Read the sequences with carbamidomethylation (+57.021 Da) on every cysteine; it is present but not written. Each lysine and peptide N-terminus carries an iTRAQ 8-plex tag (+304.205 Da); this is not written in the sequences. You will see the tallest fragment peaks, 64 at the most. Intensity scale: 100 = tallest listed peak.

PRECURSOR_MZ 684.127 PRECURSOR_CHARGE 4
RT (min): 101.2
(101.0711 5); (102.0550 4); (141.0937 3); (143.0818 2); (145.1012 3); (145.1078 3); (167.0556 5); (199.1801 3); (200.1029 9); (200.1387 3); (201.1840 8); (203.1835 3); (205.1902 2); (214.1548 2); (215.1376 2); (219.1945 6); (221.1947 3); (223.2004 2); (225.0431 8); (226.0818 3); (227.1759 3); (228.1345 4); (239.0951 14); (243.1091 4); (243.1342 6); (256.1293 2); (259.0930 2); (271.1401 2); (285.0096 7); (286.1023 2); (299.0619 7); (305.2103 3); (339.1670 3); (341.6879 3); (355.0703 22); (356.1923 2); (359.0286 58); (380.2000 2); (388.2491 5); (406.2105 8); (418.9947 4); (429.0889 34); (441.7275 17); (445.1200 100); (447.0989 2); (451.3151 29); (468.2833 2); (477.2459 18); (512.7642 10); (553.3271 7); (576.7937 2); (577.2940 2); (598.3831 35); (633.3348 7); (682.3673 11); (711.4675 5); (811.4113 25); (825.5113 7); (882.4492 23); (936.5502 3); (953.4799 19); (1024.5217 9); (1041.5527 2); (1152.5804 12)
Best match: TFEEAAAQLLESSVQNLFK
Certainty: very strong
Runners-up: nothing close
Molecular formula: C109[13C]14H197N29[15N]2O38 | Calculated mass: 2732.4846 Da | Explained intensity: 32% | Cleavages seen: 11 of 18 | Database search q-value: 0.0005 | Source protein: General transcription factor IIIC subunit 4 (Gtf3c4, A0A8I6AGY8) | Location: 513-531 | Measured neutral mass: 2732.479 Da | Residues whose order the peaks leave open: T1-F2, L9-Q15
Peak identities:
451.3151: y1
598.3831: y2
711.4675: y3
825.5113: y4
553.3271: b2
682.3673: b3
811.4113: b4
882.4492: b5
953.4799: b6
1024.5217: b7
1152.5804: b8
936.5502: y5-17
271.1401: internal AAQ
356.1923: internal QNL
101.0711: imm(Q)
102.0550: imm(E)
305.2103: intact tag

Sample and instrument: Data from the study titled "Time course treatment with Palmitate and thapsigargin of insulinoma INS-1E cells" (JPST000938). organism=Rattus rattus. Conditions of this sample: material: INS-1E insulinoma cells; strain: INS-1E. Digestion of the proteins employed trypsin. Instrument: LTQ Orbitrap Velos (fragmentation by HCD).